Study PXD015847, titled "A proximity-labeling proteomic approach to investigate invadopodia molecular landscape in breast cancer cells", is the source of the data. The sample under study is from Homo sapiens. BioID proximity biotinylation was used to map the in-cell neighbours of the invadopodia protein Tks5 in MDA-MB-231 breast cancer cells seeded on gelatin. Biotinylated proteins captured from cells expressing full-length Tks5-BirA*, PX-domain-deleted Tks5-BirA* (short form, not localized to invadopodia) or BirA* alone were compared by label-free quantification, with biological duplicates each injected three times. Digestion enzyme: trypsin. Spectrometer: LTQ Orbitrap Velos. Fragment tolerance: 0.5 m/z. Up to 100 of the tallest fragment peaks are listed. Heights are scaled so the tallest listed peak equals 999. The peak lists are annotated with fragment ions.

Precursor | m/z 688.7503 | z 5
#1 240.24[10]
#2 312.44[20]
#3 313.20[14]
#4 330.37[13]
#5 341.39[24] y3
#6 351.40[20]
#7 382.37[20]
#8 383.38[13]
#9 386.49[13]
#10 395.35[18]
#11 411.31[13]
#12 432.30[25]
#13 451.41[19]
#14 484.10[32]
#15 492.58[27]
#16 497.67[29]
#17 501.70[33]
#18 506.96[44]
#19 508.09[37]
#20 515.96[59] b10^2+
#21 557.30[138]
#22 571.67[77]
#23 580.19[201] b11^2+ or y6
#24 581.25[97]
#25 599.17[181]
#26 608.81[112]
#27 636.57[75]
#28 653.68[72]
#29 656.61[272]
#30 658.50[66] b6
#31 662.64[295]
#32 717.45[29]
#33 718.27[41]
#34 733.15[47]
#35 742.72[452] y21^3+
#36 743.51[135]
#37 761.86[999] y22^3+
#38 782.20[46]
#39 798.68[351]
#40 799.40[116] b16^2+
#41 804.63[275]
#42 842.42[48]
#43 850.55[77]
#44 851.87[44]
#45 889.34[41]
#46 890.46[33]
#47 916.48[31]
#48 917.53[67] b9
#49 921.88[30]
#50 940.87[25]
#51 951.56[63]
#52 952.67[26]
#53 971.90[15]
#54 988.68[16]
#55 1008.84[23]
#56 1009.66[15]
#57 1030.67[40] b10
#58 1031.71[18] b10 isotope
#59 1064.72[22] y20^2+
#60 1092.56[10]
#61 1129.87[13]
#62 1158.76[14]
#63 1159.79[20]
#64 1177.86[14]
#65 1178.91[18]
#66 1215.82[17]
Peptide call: GSIDREDGSLQGPIGN[Deamidated]QHIYQPVGKPDPAAPPK
Certainty: very weak, 30%
Competing matches: GSIDREDGSLQ[Deamidated]GPIGNQHIYQPVGKPDPAAPPK - very weak, 15%; GSIDREDGSLQGPIGNQ[Deamidated]HIYQPVGKPDPAAPPK - very weak, 5%
Measured neutral mass: 3438.715 Da